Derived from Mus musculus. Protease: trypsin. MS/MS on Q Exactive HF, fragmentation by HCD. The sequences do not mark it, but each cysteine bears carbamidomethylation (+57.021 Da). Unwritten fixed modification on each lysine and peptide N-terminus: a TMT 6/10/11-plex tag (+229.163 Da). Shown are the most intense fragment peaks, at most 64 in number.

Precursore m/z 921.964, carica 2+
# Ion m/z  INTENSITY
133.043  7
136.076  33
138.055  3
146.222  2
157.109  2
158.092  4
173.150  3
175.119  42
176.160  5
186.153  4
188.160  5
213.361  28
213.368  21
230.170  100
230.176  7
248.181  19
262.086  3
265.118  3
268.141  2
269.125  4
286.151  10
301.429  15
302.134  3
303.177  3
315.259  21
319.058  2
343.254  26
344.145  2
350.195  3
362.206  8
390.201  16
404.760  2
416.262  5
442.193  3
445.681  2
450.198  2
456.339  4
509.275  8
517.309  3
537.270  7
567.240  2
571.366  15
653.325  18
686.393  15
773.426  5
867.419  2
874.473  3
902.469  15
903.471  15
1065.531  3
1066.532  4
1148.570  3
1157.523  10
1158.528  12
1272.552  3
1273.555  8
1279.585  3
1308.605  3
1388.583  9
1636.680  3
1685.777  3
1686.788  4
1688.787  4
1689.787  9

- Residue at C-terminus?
  R, arginine.

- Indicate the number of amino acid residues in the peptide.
  13 amino acid residues.

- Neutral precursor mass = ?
  The calculation (m/z − 1.00728) × 2 returns 1841.913 Da.

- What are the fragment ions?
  {"133.043": "imm(C(cam))", "136.076": "imm(Y)", "157.109": "y1-H2O", "158.092": "y1-NH3", "175.119": "y1", "230.170": "tag ion", "286.151": "y2-NH3", "303.177": "y2", "315.259": "a1", "343.254": "b1", "344.145": "internal-LDD", "416.262": "y3", "456.339": "b2", "517.309": "y4", "571.366": "b3", "686.393": "b4", "773.426": "b5", "874.473": "a6", "902.469": "b6", "903.471": "b6 iso1", "1065.531": "b7", "1148.570": "b8-H2O", "1157.523": "y9", "1158.528": "y9 iso1", "1272.552": "y10", "1308.605": "b9-H2O"}

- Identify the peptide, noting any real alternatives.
  LLDDSEYTCTIQR
Certainty: 99%
Could also be: none found

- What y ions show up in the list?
  y1, y2, y3, y4, y9 and y10.